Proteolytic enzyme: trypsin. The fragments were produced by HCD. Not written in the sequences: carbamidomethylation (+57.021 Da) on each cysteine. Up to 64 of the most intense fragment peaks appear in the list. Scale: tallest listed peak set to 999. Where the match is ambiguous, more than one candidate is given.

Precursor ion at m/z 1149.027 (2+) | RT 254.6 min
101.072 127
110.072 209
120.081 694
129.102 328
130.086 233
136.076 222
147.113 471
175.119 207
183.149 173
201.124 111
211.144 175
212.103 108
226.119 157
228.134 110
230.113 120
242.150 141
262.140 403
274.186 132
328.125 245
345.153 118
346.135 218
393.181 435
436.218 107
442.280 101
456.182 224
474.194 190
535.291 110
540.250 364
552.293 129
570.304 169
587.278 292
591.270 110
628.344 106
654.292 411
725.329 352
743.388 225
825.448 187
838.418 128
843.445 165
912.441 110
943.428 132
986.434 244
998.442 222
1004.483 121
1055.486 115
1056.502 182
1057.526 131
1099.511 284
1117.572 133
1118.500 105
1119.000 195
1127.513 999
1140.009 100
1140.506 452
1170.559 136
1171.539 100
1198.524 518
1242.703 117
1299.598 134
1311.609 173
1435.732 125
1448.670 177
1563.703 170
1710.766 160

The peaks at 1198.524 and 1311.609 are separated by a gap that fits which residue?
gap=113.085; residue=leucine or isoleucine (L/I); residue mass=113.084

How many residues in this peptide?
20 residues.

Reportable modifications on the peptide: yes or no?
Yes, it is modified: carbamylation on the N-terminus.

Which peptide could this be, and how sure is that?
[+43.0058]-GSGTQLFDHIAECLANFMDK (confidence 99%)

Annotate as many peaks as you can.
immonium Q (101.072), immonium H (110.072), immonium F (120.081), y1-18 (129.102), y1-17 (130.086), y1 (147.113), int(TQ-18) (212.103), int(TQ) (230.113), int(QL) (242.150), y2 (262.140), b4-18 (328.125), b4 (346.135), y3 (393.181), b5-18 (456.182), b5 (474.194), y4 (540.250), b6 (587.278), y5 (654.292), y6 (725.329), y7 (838.418), b9 (986.434), y8 (998.442), y18(2+) (1055.486), b10 (1099.511), p-18(2+) (1140.009), p-17(2+) (1140.506), b11 (1170.559), y10 (1198.524), b12 (1299.598), y11 (1311.609), y12 (1448.670), y13 (1563.703), y14 (1710.766)

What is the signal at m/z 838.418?
The signal at m/z 838.418 is annotated y7: the last 7 residues (LANFMDK), charge 1+.